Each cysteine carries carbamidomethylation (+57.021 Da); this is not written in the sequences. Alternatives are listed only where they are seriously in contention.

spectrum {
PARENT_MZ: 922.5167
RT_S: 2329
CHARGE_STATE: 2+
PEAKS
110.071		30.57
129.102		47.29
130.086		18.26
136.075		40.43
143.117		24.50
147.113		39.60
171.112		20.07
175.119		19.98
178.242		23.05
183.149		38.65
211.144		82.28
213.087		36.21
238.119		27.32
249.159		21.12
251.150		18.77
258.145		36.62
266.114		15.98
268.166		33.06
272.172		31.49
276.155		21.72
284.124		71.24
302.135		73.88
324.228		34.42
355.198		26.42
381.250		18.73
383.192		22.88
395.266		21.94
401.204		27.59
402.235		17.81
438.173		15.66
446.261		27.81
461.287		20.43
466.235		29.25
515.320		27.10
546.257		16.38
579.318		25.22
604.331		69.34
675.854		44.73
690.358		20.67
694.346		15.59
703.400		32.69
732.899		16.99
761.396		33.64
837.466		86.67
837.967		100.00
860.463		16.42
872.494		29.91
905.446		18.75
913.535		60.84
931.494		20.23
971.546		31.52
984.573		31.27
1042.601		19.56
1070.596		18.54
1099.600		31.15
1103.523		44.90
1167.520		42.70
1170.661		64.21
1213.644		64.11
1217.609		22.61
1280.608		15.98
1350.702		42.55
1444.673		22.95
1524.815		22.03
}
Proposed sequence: AVPLLHNDAPIVGTGLEK [99%]
Chemical formula: C83H138N22O25; Calculated monoisotopic mass: 1843.0203 Da; Error: -0.8 ppm; Explained intensity: 52%; Backbone bonds with an ion: 13 of 17; From protein: DNA-directed RNA polymerase (rpoB, K4LMZ7); Species: Prevotella intermedia; Peptide ends: one end was not made by the enzyme
Annotation: 110.071 -> imm. H | 129.102 -> y1-H2O | 130.086 -> y1-NH3 | 143.117 -> a2 | 147.113 -> y1 | 171.112 -> b2 | 258.145 -> y2-H2O | 268.166 -> b3 | 276.155 -> y2 | 284.124 -> DAP internal | 324.228 -> PLL internal | 381.250 -> b4 | 401.204 -> TGLE internal | 438.173 -> HNDA internal | 446.261 -> y4 | 461.287 -> PLLH internal | 604.331 -> y6 | 675.854 -> y13²⁺ | 690.358 -> PLLHND internal | 703.400 -> y7 | 837.466 -> y16²⁺ | 837.967 -> y16²⁺ 13C | 860.463 -> b8 | 913.535 -> y9 | 931.494 -> b9 | 984.573 -> y10 | 1099.600 -> y11 | 1213.644 -> y12 | 1350.702 -> y13

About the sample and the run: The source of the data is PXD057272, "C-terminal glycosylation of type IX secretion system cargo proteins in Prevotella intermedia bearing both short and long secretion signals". Organism: Prevotella intermedia ATCC 25611 = DSM 20706. The sample: strain: ATCC 25611; medium: brain-heart infusion and tryptic soy broth with hemin, vitamin K and cysteine; time: 24 h growth. Digest: trypsin. The instrument was Orbitrap Fusion Lumos.